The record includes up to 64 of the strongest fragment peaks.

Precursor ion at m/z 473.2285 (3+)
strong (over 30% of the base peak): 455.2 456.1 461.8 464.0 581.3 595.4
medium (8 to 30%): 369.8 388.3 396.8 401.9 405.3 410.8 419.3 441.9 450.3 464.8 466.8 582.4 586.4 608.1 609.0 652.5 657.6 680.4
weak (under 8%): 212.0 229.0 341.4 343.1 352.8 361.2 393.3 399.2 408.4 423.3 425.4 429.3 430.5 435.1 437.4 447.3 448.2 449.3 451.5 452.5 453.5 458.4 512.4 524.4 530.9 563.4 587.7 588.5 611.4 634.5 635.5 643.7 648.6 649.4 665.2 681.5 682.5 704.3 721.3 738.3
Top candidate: NNEHNEVGTIYK (near certain, 99%)
Elemental formula: C60H92N18O22 | Precursor error: +0.2 ppm | Explained intensity: 28% | Precursor neutral mass: 1416.664 Da | Order not shown by the fragments: E3-E6, I10-K12
Ion assignments: b2 = 229.0, b6(2+) = 369.8, y7(2+) or y3-H2O = 405.3, b7(2+) = 419.3, y3 = 423.3, y4 = 524.4, y5 = 581.3, y5+i = 582.4, y10-H2O(2+) = 586.4, y10(2+) = 595.4, y11(2+) = 652.5, y6 = 680.4, y6+i = 681.5, b6 = 738.3

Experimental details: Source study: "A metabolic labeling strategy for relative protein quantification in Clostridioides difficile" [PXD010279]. The origin of the sample is Clostridioides difficile 630. Sample details: strain: 630Δerm; material: cells; extract: cytosolic protein fraction; medium: brain heart infusion (BHI) complex medium; time: late exponential phase; internal standard: 15N-labelled cells grown on 15N-CDCM. Digestion protease: trypsin. Recorded with CID fragmentation (instrument: LTQ Orbitrap Velos). Low-resolution MS/MS; allow 0.5 m/z on fragment masses.